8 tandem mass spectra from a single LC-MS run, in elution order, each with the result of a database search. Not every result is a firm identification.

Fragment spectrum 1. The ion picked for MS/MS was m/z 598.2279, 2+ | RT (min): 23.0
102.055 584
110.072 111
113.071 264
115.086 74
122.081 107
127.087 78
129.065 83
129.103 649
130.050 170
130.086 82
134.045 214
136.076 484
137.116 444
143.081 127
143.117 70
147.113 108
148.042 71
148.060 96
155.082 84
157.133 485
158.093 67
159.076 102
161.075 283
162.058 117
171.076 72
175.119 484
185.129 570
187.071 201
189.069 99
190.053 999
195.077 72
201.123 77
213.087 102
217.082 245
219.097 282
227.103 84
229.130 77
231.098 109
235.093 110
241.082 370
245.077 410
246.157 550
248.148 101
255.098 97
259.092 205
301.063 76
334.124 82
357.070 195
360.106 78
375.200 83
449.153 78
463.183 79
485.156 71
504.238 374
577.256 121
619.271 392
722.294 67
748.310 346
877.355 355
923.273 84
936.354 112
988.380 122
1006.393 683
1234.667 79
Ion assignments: {"175.119": "y1+", "246.157": "y2+", "375.200": "y3+", "504.238": "y4+", "619.271": "y5+", "748.310": "y6+", "877.355": "y7+", "1006.393": "y8+", "190.053": "b1+", "158.093": "y1-NH3+", "229.130": "y2-NH3+", "988.380": "y8-H2O+", "255.098": "b2-CH4SO+", "162.058": "a1+", "102.055": "E immonium"}
Best candidate: (ac)-M(ox)EEEDEEAR 0.99
Molecular formula: C45H70N12O24S
Theoretical neutral mass: 1194.4347 Da

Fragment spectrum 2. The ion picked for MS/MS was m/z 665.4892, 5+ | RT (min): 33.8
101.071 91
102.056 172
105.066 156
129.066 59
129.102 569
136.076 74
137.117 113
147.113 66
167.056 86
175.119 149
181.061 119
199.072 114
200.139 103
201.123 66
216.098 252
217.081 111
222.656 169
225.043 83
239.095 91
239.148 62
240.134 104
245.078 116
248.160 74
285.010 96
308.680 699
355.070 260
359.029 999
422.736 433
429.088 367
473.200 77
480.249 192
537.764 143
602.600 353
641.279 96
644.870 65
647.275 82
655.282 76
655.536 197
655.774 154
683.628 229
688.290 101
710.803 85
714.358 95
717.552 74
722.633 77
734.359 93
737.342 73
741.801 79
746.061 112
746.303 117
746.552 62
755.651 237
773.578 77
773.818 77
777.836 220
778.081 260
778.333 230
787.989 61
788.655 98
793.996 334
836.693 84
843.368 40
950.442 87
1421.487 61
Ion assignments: {"175.119": "y1+", "222.656": "y3++", "308.680": "y5++", "422.736": "y7++", "480.249": "y8++", "537.764": "y9++", "710.803": "y12++", "602.600": "y16+++", "683.628": "y18+++", "755.651": "y20+++", "793.996": "y21+++", "836.693": "y22+++", "216.098": "b2+", "688.290": "b6+", "714.358": "y6-NH3+", "199.072": "b2-NH3+", "473.200": "internal KNDD", "101.071": "Q immonium"}
Best candidate: SQKNDDQKDTDQDGRGDAC(cam)DDDIDGDRIR 0.99
Molecular formula: C126H203N45O59S
Theoretical neutral mass: 3322.3988 Da

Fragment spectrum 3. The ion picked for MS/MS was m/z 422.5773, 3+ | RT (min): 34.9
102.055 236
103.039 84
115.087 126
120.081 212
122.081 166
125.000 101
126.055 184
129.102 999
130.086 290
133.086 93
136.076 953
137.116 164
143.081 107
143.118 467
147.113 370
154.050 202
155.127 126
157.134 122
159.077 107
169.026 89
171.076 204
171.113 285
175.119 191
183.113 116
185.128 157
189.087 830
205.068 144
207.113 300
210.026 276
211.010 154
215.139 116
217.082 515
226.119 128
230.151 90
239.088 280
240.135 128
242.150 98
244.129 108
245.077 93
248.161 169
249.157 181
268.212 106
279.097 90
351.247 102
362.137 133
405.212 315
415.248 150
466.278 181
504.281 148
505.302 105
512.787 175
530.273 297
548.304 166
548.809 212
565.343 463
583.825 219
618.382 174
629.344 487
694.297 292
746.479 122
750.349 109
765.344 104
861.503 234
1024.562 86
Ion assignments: {"147.113": "y1+", "248.161": "y2+", "505.302": "y4+", "618.382": "y5+", "746.479": "y6+", "861.503": "y7+", "1024.562": "y8+", "512.787": "y8++", "548.304": "y9++", "583.825": "y10++", "171.113": "b2+", "242.150": "b3+", "405.212": "b4+", "129.102": "y1-H2O+", "130.086": "y1-NH3+", "230.151": "y2-H2O+", "143.118": "a2+", "102.055": "E immonium", "136.076": "Y immonium", "548.809": "y9++ M+1"}
Best candidate: VAAYDKLEKTK 0.99
Molecular formula: C57H96N14O18
Theoretical neutral mass: 1264.7027 Da

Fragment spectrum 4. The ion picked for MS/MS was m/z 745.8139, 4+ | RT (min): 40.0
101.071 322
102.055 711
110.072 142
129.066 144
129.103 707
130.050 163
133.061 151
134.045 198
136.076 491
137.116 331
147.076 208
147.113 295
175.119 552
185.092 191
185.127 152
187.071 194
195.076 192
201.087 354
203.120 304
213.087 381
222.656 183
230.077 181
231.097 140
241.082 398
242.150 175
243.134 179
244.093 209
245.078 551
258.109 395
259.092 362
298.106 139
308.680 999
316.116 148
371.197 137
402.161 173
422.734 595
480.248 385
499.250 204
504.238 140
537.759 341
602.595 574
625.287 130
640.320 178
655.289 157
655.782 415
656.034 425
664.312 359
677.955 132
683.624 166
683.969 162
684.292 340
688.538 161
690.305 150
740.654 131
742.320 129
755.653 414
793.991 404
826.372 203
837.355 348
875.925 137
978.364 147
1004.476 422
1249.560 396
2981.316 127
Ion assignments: {"175.119": "y1+", "222.656": "y3++", "308.680": "y5++", "422.734": "y7++", "480.248": "y8++", "537.759": "y9++", "602.595": "y16+++", "683.624": "y18+++", "755.653": "y20+++", "793.991": "y21+++", "688.538": "y24++++", "230.077": "b2+", "244.093": "internal GDA", "101.071": "Q immonium"}
Best candidate: NDDQKDTDQDGRGDAC(cam)DDDIDGDRIR 0.90
Molecular formula: C112H178N40O54S
Theoretical neutral mass: 2979.2133 Da

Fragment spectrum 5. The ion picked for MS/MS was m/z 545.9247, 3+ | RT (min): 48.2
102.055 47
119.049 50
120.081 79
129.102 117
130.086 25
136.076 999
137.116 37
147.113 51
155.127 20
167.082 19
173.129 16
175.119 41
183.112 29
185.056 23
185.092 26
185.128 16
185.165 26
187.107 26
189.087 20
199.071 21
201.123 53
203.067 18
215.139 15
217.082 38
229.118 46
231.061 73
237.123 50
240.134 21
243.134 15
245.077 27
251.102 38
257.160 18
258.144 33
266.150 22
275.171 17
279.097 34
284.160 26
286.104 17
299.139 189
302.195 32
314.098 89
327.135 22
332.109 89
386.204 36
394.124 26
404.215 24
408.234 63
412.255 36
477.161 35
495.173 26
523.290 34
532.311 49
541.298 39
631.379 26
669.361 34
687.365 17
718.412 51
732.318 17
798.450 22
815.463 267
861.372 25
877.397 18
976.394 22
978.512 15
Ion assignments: {"147.113": "y1+", "275.171": "y2+", "404.215": "y3+", "532.311": "y4+", "631.379": "y5+", "718.412": "y6+", "815.463": "y7+", "408.234": "y7++", "327.135": "b2+", "129.102": "y1-H2O+", "130.086": "y1-NH3+", "257.160": "y2-H2O+", "258.144": "y2-NH3+", "386.204": "y3-H2O+", "299.139": "a2+", "167.082": "internal PS-H2O", "185.092": "internal PS", "187.107": "internal SV", "189.087": "internal DT-CO", "199.071": "internal DT-H2O", "203.067": "internal DD-CO", "217.082": "internal DT", "231.061": "internal DD", "251.102": "internal YD-CO", "266.150": "internal PSV-H2O", "279.097": "internal YD", "284.160": "internal PSV", "314.098": "internal DDT-H2O", "332.109": "internal DDT", "394.124": "internal YDD", "412.255": "internal PSVK", "495.173": "internal YDDT", "541.298": "internal PSVKE", "669.361": "internal PSVKEQ", "102.055": "E immonium", "136.076": "Y immonium"}
Best candidate: YYDDTYPSVKEQK 0.99
Molecular formula: C74H106N16O26
Theoretical neutral mass: 1634.7464 Da

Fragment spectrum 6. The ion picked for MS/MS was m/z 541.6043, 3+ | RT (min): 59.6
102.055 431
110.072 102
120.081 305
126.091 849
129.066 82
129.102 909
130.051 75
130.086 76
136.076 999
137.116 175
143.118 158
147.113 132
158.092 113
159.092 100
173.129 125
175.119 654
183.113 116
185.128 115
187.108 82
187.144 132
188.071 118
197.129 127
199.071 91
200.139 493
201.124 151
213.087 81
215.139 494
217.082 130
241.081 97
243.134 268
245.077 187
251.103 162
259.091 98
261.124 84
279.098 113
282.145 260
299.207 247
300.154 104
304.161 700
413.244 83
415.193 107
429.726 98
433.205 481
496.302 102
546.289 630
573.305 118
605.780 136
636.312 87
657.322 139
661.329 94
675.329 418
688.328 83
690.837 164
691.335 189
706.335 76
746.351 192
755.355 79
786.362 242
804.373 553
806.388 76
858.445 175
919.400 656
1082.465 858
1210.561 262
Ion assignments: {"175.119": "y1+", "304.161": "y2+", "433.205": "y3+", "546.289": "y4+", "675.329": "y5+", "804.373": "y6+", "919.400": "y7+", "1082.465": "y8+", "1210.561": "y9+", "605.780": "y9++", "690.837": "y10++", "755.355": "y11++", "243.134": "b2+", "413.244": "b3+", "158.092": "y1-NH3+", "415.193": "y3-H2O+", "657.322": "y5-H2O+", "786.362": "y6-H2O+", "746.351": "y11-H2O++", "215.139": "a2+", "217.082": "internal DE-CO", "241.081": "internal EE-H2O", "245.077": "internal DE", "251.103": "internal YD-CO", "259.091": "internal EE", "279.098": "internal YD", "282.145": "internal EK(ac)-H2O", "299.207": "internal K(ac)K", "300.154": "internal EK(ac)", "102.055": "E immonium", "126.091": "K(ac)-NH3 immonium", "136.076": "Y immonium", "143.118": "K(ac) immonium", "691.335": "y10++ M+1"}
Best candidate: IEK(ac)KYDEELEER 0.60; alternatively (ac)-IEKKYDEELEER 0.35
Localization is not certain.

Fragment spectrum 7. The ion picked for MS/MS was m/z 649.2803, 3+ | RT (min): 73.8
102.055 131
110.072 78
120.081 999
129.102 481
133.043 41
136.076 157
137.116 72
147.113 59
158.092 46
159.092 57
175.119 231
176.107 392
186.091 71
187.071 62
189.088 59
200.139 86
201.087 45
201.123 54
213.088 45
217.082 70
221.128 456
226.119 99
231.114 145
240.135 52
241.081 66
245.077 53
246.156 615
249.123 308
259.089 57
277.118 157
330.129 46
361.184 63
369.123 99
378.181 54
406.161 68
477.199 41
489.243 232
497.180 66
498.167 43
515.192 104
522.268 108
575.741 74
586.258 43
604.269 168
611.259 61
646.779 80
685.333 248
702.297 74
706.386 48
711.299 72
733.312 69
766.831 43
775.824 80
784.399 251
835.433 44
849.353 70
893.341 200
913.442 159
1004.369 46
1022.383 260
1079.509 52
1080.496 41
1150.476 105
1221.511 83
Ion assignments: {"175.119": "y1+", "246.156": "y2+", "361.184": "y3+", "489.243": "y4+", "604.269": "y5+", "733.312": "y6+", "893.341": "y7+", "1022.383": "y8+", "1150.476": "y9+", "575.741": "y9++", "1221.511": "y10+", "611.259": "y10++", "646.779": "y11++", "711.299": "y12++", "775.824": "y13++", "849.353": "y14++", "249.123": "b2+", "158.092": "y1-NH3+", "586.258": "y5-H2O+", "1004.369": "y8-H2O+", "702.297": "y12-H2O++", "231.114": "b2-H2O+", "378.181": "b3-H2O+", "221.128": "a2+", "187.071": "internal DA", "200.139": "internal AK", "201.087": "internal EA", "217.082": "internal EN(deam)-CO", "245.077": "internal EN(deam)", "277.118": "internal FE", "330.129": "internal EEA", "406.161": "internal FEE", "477.199": "internal FEEA", "102.055": "E immonium", "120.081": "F immonium", "133.043": "C(cam) immonium"}
Best candidate: FTFEEAAKEC(cam)EN(deam)QDAR 0.98
Molecular formula: C81H120N22O32S
Theoretical neutral mass: 1944.8160 Da

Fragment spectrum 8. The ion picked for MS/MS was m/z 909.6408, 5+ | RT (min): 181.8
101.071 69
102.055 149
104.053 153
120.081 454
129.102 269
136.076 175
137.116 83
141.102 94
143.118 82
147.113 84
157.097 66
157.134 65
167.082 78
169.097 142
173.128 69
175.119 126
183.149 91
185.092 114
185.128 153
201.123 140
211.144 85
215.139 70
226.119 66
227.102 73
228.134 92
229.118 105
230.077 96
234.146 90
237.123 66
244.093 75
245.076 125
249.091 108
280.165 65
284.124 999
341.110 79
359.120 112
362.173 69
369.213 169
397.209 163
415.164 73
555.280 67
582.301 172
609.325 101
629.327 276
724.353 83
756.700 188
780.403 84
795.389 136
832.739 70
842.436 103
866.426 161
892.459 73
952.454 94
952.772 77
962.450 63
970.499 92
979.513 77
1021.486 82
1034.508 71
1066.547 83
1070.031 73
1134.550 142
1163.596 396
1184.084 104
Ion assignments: {"147.113": "y1+", "234.146": "y2+", "609.325": "y5+", "724.353": "y6+", "795.389": "y7+", "866.426": "y8+", "979.513": "y9+", "1066.547": "y10+", "1163.596": "y11+", "582.301": "y11++", "780.403": "y15++", "1034.508": "b16++", "1070.031": "b17++", "1134.550": "b18++", "756.700": "b18+++", "1184.084": "b19++", "832.739": "b20+++", "129.102": "y1-H2O+", "284.124": "internal PAD", "341.110": "internal END-H2O", "359.120": "internal END", "362.173": "internal DFV", "369.213": "internal PSLA", "397.209": "internal PADL", "415.164": "internal MPAD", "555.280": "internal PSLAAD", "102.055": "E immonium", "104.053": "M immonium", "120.081": "F immonium"}
Best candidate: (ac)-LKEC(cam)C(cam)EKPLLEKSHC(cam)IAEVENDEMPADLPSLAADFVESK 0.90
Molecular formula: C194H311N49O68S4
Theoretical neutral mass: 4543.1267 Da

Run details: Sample: Homo sapiens. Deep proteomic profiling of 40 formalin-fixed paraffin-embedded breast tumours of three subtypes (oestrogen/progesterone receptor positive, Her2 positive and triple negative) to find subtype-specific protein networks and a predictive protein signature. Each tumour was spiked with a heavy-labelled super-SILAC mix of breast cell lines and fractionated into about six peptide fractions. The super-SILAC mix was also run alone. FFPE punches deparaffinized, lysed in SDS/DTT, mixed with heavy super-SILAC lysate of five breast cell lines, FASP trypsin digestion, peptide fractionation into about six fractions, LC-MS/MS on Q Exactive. Sample conditions: material: breast tumour tissue (FFPE) spiked with super-SILAC mix. The digesting enzyme was trypsin. MS2 fragmentation method: HCD.